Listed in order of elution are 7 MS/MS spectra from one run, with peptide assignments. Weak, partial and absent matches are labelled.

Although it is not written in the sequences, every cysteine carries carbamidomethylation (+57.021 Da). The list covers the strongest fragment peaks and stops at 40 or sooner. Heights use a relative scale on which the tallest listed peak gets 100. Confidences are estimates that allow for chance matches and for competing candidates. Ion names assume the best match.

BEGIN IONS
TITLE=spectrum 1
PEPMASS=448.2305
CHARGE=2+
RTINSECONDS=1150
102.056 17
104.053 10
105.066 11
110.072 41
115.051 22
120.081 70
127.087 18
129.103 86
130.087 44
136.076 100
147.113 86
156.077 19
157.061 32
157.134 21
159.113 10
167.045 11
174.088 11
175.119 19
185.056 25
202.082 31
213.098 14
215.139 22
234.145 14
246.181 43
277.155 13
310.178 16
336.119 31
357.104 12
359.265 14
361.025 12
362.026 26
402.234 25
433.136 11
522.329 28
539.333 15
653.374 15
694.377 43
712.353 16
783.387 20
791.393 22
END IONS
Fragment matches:
y1: 147.113
y2: 246.181
y3: 359.265
y4: 522.329
y6: 694.377
b2: 202.082
y1-H2O: 129.103
y1-NH3: 130.087
y5-H2O^2: 310.178
y7-NH3: 791.393
b2-NH3: 185.056
b4-NH3: 357.104
a2: 174.088
internal YL: 277.155
internal GDY: 336.119
Imm-Y: 136.076
Proposed sequence: SNGDYLVK 99%
Error: +2.0 ppm
Order not shown by the fragments: S1-N2, G3-D4

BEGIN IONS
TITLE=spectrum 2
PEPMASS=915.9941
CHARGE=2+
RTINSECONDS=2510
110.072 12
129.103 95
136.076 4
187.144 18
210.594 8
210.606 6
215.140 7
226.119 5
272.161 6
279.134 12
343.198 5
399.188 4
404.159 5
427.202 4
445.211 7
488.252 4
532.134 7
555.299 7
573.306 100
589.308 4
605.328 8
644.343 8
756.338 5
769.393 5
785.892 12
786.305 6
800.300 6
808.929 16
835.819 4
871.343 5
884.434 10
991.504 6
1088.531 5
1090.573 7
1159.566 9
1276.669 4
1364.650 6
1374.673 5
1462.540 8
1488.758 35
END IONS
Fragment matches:
y6: 605.328
y9: 991.504
y10: 1090.573
y12: 1276.669
y14: 1488.758
y15^2: 808.929
b2: 215.140
y13-NH3: 1374.673
a2: 187.144
internal PDSV: 399.188
internal PGVYA: 488.252
Imm-Y: 136.076
Proposed sequence: TIKPDSVVEEKPGVYAV 85%
Error: -2.1 ppm
Order not shown by the fragments: T1-I2, P4-D5, S6-V7, E9-K11, P12-V17

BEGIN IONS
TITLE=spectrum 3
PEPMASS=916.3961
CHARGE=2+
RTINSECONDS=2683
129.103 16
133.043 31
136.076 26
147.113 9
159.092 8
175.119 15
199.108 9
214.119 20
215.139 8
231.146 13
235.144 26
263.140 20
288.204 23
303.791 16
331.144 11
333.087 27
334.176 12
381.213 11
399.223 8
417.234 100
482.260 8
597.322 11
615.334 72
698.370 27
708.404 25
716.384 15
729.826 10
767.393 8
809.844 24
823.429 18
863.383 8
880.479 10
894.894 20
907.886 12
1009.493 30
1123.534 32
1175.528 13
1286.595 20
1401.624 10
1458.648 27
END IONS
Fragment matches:
y1: 175.119
y2: 288.204
y5: 708.404
y6: 823.429
y8: 1009.493
y9: 1123.534
y10: 1286.595
y11: 1401.624
y12: 1458.648
y12^2: 729.826
y13^2: 809.844
b2: 214.119
precursor-NH3^2: 907.886
internal LCG: 331.144
internal CGD: 333.087
Imm-C(cam): 133.043
Imm-Y: 136.076
Proposed sequence: [Carbamyl]-GLCGDYNGEDYKELR 80%

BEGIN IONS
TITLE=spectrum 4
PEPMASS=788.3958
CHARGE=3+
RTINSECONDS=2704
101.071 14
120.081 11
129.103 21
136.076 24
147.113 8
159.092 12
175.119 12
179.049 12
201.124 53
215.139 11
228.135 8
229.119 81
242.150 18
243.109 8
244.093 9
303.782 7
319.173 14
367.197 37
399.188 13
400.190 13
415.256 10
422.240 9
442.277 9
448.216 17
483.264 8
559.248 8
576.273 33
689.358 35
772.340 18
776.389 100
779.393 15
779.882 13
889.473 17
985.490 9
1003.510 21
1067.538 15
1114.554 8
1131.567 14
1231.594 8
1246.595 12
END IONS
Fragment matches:
y1: 175.119
y3: 319.173
y4: 448.216
y5: 576.273
y6: 689.358
y7: 776.389
y8: 889.473
y10: 1131.567
y11: 1246.595
y19^2: 1067.538
b2: 229.119
b11: 1231.594
y5-NH3: 559.248
y10-NH3: 1114.554
b9-H2O: 985.490
a2: 201.124
internal TL: 215.139
internal NL: 228.135
internal LQ: 242.150
internal QN: 243.109
internal DQ: 244.093
Imm-Q: 101.071
Proposed sequence: VELDTEKSTLDQNLSLQESGR at M+1 99%
Order not shown by the fragments: V1-E2, L3-L10, Q12-N13, S19-G20

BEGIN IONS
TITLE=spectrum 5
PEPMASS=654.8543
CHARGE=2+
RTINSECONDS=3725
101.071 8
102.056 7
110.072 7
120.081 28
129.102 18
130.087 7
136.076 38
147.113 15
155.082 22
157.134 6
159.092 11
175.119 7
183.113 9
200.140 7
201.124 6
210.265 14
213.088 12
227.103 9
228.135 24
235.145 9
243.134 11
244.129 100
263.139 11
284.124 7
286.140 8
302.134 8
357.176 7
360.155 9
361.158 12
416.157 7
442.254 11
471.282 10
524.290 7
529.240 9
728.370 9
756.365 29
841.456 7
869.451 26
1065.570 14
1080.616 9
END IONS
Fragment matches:
y3: 244.129
b2: 228.135
b6: 756.365
b7: 869.451
b9: 1065.570
b9-H2O^2: 524.290
a2: 200.140
a6: 728.370
a7: 841.456
internal PG: 155.082
internal DYH: 416.157
internal IDYH: 529.240
Imm-H: 110.072
Imm-Y: 136.076
Proposed sequence: LNIDYHIPVPGA 70%

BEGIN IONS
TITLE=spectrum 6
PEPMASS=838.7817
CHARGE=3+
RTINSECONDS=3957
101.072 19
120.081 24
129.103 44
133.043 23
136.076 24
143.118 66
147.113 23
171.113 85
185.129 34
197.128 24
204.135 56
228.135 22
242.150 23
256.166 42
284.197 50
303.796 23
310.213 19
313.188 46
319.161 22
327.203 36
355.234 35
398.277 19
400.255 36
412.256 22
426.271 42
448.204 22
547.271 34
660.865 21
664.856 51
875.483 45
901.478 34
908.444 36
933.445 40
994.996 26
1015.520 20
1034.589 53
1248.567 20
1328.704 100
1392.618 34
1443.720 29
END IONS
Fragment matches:
y1: 147.113
y2: 204.135
y3: 319.161
y4: 448.204
y5: 547.271
y8: 875.483
y12: 1328.704
y12^2: 664.856
y13: 1443.720
y18^2: 994.996
b2: 171.113
b3: 284.197
b4: 355.234
b5: 426.271
y1-H2O: 129.103
y16-NH3^2: 908.444
a2: 143.118
a5: 398.277
internal AL: 185.129
internal VQ: 228.135
internal AAV: 242.150
internal ALA: 256.166
internal ALAA: 327.203
Imm-Q: 101.072
Imm-F: 120.081
Proposed sequence: VALAAVGVQNFDPNEISLKVEDGK at M+1 99%
Order not shown by the fragments: V1-A2, G7-F11, P13-I16, S17-K19

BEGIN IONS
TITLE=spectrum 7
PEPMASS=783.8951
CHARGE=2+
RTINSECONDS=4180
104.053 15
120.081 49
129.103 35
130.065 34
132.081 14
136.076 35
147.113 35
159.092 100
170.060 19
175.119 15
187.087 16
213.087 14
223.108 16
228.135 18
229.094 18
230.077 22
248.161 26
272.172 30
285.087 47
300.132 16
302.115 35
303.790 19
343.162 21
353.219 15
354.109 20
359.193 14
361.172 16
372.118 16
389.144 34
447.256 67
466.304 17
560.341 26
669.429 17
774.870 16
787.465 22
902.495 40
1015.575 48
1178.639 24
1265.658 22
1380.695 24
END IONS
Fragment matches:
y1: 147.113
y2: 248.161
y4: 447.256
y5: 560.341
y7: 787.465
y8: 902.495
y9: 1015.575
y10: 1178.639
y11: 1265.658
y12: 1380.695
b2: 302.115
b3: 389.144
y1-H2O: 129.103
y3-NH3: 359.193
internal NL: 228.135
internal DN: 230.077
internal IDN: 343.162
Imm-Y: 136.076
Imm-W: 159.092
Proposed sequence: WDSYIDNLIAQTK 99%
Error: +2.0 ppm
Order not shown by the fragments: N7-L8, A10-Q11

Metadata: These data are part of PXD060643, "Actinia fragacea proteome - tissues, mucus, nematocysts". Source species: Actinia fragacea. Proteome survey of the sea anemone Actinia fragacea, comparing the venomous nematocyst extract with four tissues (acrorhagi, tentacles, mesenteric filaments, column) and mucus secretion. Nematocysts were isolated from pooled tentacles of specimen batches, and tissues and mucus were dissected from three specimens, to catalogue toxins, antimicrobial peptides and other bioactive proteins. Recorded for this sample: extract: SDT buffer protein extract, trypsin digest. The sample was digested using trypsin. Fragmentation was carried out by HCD, with Q Exactive HF as the instrument.